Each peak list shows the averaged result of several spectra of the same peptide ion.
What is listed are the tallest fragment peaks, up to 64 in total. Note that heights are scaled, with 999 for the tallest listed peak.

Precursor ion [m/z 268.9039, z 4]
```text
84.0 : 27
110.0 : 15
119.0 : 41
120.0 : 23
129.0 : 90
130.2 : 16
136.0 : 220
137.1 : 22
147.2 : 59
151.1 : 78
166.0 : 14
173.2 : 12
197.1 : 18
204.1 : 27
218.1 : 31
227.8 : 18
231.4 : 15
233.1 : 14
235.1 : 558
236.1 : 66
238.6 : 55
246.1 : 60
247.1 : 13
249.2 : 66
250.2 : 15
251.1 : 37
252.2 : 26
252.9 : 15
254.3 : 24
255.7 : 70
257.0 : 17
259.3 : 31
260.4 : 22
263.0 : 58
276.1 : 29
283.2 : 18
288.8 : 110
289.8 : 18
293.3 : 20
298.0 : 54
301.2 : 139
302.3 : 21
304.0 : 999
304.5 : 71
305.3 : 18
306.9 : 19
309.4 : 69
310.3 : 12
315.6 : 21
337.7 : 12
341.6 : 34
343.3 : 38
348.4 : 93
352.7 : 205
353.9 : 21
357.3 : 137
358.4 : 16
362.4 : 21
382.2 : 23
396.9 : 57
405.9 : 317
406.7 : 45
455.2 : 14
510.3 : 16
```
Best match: YVPHFKPGK - 99%
Mods: none; Formula: C53H77N13O11; Theoretical neutral mass: 1071.5866 Da; Cleavages seen: 7 of 8; Species: Escherichia coli; Residues whose order the peaks leave open: F5-K6
Fragment matches: 147.2 (y1), 204.1 (y2), 301.2 (y3), 288.8 (y5^2+), 357.3 (y6^2+), 405.9 (y7^2+), 304.0 (y8^3+), 263.0 (b2), 129.0 (y1-H2O), 235.1 (a2), 136.0 (immonium Y)

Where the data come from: Taxon: Escherichia coli. Fragmentation | CID. Expect fragment mass errors of up to 0.5 m/z.